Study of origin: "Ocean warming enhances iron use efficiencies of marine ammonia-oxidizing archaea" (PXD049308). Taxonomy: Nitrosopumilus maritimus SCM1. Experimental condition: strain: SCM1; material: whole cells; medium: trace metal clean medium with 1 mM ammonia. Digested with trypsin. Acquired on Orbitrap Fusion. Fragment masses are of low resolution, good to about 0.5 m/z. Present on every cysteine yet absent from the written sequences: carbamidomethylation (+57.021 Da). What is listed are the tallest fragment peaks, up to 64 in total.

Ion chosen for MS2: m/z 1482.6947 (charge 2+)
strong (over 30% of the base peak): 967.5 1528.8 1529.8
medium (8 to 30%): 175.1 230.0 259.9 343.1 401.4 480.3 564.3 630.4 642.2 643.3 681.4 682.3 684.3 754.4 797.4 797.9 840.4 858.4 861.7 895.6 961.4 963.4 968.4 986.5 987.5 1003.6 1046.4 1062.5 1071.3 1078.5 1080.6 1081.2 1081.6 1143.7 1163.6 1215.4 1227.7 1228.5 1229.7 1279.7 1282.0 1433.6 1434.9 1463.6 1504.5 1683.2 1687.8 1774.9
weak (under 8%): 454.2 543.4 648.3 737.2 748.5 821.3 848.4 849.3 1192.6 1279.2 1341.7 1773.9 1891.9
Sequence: NDLQDGQSYGISGTPGFFIGNDNSGYIK
Estimated confidence: 90%
Other contenders: -
Modifications: none
Calculated mass: 2963.3573 Da
Precursor error: +5.9 ppm
Matched intensity: 52%
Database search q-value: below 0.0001
From protein: DSBA oxidoreductase (Nmar_1658, A9A1N9)
Protein positions: 216-243
Neutral mass: 2963.375 Da
Residues the ladder does not order: N1-D2, Q4-G6, Q7-S8, Y9-G10, S12-T14, P15-F17, G20-D22, N23-S24, G25-K28
Peak labels: y4 480.3 | y6 +NS 681.4 | y9 +GND 967.5 | y10 +I 1080.6 | y11 +F 1227.7 | y14 +PGF 1528.8 | y17 +SGT 1773.9 | b2 +ND 230.0 | b3 +L 343.1 | b6 +QDG 643.3 | b8 +QS 858.4 | b10 +YG 1078.5 | y10-H2O 1062.5 | b4-NH3 454.2 | b7-NH3 754.4 | b8-H2O 840.4 | a11 1163.6 | y6+i 682.3 | y9+i 968.4 | y11+i 1228.5 | y14+i 1529.8